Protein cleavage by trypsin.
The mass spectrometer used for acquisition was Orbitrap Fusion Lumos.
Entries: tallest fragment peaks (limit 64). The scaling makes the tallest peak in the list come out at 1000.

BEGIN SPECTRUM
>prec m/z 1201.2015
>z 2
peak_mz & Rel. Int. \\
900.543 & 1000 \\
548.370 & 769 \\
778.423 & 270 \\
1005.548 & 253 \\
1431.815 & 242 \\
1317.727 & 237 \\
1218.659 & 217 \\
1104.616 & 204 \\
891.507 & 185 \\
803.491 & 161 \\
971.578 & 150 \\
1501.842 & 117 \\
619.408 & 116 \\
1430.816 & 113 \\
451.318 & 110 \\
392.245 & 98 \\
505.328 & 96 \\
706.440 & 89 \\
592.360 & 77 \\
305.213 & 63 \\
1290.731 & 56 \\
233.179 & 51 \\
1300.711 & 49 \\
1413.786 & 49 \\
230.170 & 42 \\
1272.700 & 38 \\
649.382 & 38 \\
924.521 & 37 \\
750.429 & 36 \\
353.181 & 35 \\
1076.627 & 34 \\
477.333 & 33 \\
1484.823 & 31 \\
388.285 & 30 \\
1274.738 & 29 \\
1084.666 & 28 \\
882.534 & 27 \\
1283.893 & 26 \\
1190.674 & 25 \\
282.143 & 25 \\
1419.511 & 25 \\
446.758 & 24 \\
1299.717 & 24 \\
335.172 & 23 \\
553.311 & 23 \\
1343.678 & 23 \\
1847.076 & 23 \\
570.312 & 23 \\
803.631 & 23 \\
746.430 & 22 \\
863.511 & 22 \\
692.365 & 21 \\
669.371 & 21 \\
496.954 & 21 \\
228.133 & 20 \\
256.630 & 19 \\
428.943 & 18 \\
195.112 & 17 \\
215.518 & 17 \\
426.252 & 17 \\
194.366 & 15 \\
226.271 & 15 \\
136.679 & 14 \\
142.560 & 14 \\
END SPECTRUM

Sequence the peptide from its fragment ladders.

A precursor at m/z 1201.2015 with charge 2+ means a neutral mass of 2400.388 Da.

y ladder from the C-terminus, baseline water + proton = 19.018:
y1 451.318: +432.300 = K(+304.21)
y2 548.370: +97.052 = P
y3 619.408: +71.038 = A
y4 706.440: +87.032 = S
y5 803.491: +97.051 = P
y6 900.543: +97.052 = P
y7 971.578: +71.035 = A
y8 1084.666: +113.088 = L/I
Intact peptide (MH+) less the final y ion: 1316.73 = a gap, left open

Beginning at a proton (1.007), read the b ions from the N-terminus:
b1 392.245: +391.238 = S with the terminal +304.21
b2 505.328: +113.083 = L/I
b3 592.360: +87.032 = S
b4 649.382: +57.022 = G
b5 778.423: +129.041 = E
b6 891.507: +113.084 = L/I
b7 1005.548: +114.041 = N
b8 1104.616: +99.068 = V
b9 1218.659: +114.043 = N
b10 1317.727: +99.068 = V
b11 1430.816: +113.089 = L/I
b12 1501.842: +71.026 = A

Matched to (tmtpro)-SISGEINVNVIAPPSAPK(tmtpro), 2400.387 Da calc. The mass differences alone cannot distinguish L from I.

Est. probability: 99%
Annotated peaks:
ion	m/z
int(PP)	195.11
int(IN)	228.13
int(PPS)	282.14
tag ion	305.21
int(APPS)	353.18
b1	392.25
y1	451.32
a2	477.33
b2	505.33
y2	548.37
b3	592.36
y3	619.41
b4	649.38
y4	706.44
a5	750.43
b5	778.42
y5	803.49
a6	863.51
y6-H2O	882.53
b6	891.51
y6	900.54
y7	971.58
b7	1005.55
a8	1076.63
y8	1084.67
b8	1104.62
b9	1218.66
b10-H2O	1299.72
b10-NH3	1300.71
b10	1317.73
b11-NH3	1413.79
b11	1430.82
b12-NH3	1484.82
b12	1501.84